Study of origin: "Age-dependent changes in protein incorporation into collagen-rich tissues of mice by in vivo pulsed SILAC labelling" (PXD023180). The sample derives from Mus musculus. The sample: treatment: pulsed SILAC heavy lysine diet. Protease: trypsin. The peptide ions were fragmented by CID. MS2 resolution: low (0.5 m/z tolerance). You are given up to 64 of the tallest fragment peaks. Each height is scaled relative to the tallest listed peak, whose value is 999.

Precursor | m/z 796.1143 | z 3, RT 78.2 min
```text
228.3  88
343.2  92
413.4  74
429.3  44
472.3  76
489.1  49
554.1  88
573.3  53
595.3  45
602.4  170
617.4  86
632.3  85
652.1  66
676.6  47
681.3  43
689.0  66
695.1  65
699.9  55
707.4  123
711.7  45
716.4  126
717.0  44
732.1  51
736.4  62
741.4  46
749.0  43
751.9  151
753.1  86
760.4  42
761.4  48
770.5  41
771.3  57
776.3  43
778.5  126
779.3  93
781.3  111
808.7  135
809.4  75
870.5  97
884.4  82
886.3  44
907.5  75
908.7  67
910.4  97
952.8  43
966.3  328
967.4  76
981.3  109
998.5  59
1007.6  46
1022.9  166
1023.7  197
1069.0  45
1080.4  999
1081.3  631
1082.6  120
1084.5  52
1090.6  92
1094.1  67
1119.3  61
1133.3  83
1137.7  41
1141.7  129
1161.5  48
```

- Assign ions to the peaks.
  707.4  y6
870.5  y7 +Y
998.5  y8 +Q
602.4  y10++ +K(+6)A
652.1  y11++ +V
716.4  y12++ +E
751.9  y13++ +A
808.7  y14++ +I
966.3  y17++ +DSI
1022.9  y18++ +L
1080.4  y19++ +D
228.3  b2 +NL
343.2  b3 +D
771.3  b7
884.4  b8 +I
1084.5  b10 +AE
695.1  b13++ +VK(+6)A
554.1  b5-NH3

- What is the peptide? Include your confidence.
  NLDLDSIIAEVK(+6)AQYELIAQK(+6)
Assignment confidence: 99%

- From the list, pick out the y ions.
  y6, y7, y8, y10, y11, y12, y13, y14, y17, y18 and y19.

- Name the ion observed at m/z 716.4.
  The peak at m/z 716.4 belongs to y12++, i.e. the last 12 residues (EVKAQYELIAQK), charge 2+.

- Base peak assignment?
  The ion y19++ accounts for m/z 1080.4: the last 19 residues (DLDSIIAEVKAQYELIAQK), charge 2+.

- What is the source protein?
  Keratin, type II cytoskeletal 79 (Krt79, Q8VED5), residues 304 to 324.